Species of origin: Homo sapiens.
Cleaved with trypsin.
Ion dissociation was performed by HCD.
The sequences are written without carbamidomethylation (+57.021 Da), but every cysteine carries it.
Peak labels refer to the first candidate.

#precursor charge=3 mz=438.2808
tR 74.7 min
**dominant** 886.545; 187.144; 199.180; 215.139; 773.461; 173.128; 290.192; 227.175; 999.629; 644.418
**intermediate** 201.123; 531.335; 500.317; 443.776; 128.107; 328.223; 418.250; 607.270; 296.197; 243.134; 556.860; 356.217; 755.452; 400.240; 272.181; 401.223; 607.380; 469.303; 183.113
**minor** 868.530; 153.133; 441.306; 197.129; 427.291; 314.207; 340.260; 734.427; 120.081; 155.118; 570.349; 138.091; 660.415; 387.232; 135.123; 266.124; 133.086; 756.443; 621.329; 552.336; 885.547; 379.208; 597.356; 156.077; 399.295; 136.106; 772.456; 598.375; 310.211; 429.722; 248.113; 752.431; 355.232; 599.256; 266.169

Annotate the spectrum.
ion	m/z
y1 +K[Label:13C(6)]	153.133
y2 +H	290.192
y3 +Q	418.250
y4 +L	531.335
y4++	266.169
y5 +L	644.418
y6 +E	773.461
y6++	387.232
y7 +L	886.545
y7++	443.776
y8 +I	999.629
y8++	500.317
y9++ +L	556.860
y10++ +T	607.380
b2 +VT	201.123
b3 +L	314.207
b4 +I	427.291
y1-H2O	135.123
y1-NH3	136.106
y2-H2O	272.181
y3-H2O	400.240
y3-NH3	401.223
y6-H2O	755.452
y7-H2O	868.530
y10-H2O++	598.375
b2-H2O	183.113
b3-H2O	296.197
a2	173.128
a4	399.295
int. TL-CO	187.144
int. TL-H2O	197.129
int. LI-CO	199.180
int. TL	215.139
int. LI	227.175
int. LE	243.134
int. QH	266.124
int. TLI-H2O	310.211
int. TLI	328.223
int. LIL	340.260
int. LLQ	355.232
int. ILE	356.217
int. LQH	379.208
int. TLIL	441.306
int. LILE	469.303
y6-H2O isotope	756.443

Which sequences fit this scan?
VTLILELLQHK[Label:13C(6)] (near certain, 99%)

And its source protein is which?
HEAT repeat-containing protein 1 (HEATR1, Q9H583), residues 1207 to 1217.

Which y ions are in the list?
y1, y2, y3, y4, y5, y6, y7, y8, y9 and y10.

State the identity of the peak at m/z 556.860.
Identity of m/z 556.860: y9++ - the last 9 residues (LILELLQHK), charge 2+.

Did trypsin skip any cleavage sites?
Zero.